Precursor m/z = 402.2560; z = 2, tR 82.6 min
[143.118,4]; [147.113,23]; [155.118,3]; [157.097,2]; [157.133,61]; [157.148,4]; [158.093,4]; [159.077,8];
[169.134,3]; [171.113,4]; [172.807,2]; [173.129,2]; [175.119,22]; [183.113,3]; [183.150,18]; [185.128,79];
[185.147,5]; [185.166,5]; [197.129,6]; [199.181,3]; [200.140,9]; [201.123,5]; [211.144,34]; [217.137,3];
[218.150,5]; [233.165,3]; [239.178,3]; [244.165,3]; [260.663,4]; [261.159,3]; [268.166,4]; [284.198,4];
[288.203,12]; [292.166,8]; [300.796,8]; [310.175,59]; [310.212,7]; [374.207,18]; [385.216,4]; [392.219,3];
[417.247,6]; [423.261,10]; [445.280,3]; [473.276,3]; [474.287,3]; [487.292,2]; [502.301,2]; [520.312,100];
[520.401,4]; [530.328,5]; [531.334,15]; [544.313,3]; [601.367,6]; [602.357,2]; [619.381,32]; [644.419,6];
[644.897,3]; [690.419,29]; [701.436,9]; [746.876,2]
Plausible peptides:
  LAVPLYK	near certain
Mods: none | Elemental formula: C40H66N8O9 | Calculated mass: 802.4953 Da | Precursor error: +2.7 ppm | Cleavages seen: 6 of 6 | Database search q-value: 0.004 | Observed mass: 802.497 Da
Interpreted peaks: {"147.113": "y1 +K", "310.175": "y2 +Y", "423.261": "y3 +L", "520.312": "y4 +P", "260.663": "y4^2", "619.381": "y5 +V", "690.419": "y6 +A", "185.128": "b2 +LA", "284.198": "b3 +V", "292.166": "y2-18", "502.301": "y4-18", "602.357": "y5-17", "157.133": "a2", "143.118": "internal AV-28", "169.134": "internal VP-28", "171.113": "internal AV", "183.150": "internal PL-28", "197.129": "internal VP", "211.144": "internal PL", "268.166": "internal AVP", "310.212": "internal VPL", "374.207": "internal PLY", "473.276": "internal VPLY"}

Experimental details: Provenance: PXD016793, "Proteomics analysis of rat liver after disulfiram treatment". The specimen is from Rattus norvegicus. The sample: strain: Sprague-Dawley; material: liver; treatment: none (standard diet alone); dose: 0 mg/kg body weight; medium: standard diet; time: 12 weeks. Proteins were cut into peptides with trypsin. The peptide ions were fragmented by HCD; the mass spectrometer was Q Exactive.